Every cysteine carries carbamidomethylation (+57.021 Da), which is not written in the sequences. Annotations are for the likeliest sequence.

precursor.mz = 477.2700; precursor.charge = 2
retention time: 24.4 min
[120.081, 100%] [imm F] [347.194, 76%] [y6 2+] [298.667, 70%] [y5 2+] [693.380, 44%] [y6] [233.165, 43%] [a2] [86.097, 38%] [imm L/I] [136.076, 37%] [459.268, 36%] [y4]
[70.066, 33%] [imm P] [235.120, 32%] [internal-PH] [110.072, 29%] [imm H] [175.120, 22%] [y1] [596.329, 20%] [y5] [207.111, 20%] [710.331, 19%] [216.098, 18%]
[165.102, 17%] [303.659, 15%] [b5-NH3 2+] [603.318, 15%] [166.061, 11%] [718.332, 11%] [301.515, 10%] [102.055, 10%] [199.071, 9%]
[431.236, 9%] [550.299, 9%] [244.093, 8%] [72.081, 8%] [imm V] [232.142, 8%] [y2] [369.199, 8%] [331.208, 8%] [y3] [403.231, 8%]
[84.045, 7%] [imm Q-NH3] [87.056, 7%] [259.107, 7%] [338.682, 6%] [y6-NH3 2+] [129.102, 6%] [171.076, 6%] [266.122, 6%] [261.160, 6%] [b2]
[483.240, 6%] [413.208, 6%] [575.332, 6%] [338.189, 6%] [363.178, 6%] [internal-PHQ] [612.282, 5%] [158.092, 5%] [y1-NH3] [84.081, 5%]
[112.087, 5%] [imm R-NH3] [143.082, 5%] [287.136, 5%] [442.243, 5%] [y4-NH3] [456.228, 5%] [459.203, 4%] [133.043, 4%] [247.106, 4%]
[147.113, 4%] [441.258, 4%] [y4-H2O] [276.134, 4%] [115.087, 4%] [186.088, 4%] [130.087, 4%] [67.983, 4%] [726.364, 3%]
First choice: FLPHQVGR 0.99
Formula: C44H68N14O10
Calculated monoisotopic mass: 952.5243 Da
Error: +1.2 ppm
Matched intensity: 65%
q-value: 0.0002
Order not fixed by the main ion series: F1-L2

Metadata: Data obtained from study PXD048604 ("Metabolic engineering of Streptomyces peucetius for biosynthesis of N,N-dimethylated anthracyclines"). Sample species: Streptomyces peucetius subsp. caesius. Biomass lysed in SDS buffer, chloroform-methanol precipitation, RapiGest, DTT/iodoacetamide, trypsin digestion, StageTip C18 desalting; nanoLC (HSS T3 C18) on Q Exactive HF, positive DDA, MaxQuant LFQ. Proteins were subjected to digestion with trypsin. The instrument in this experiment was Q Exactive HF; ions were fragmented by HCD.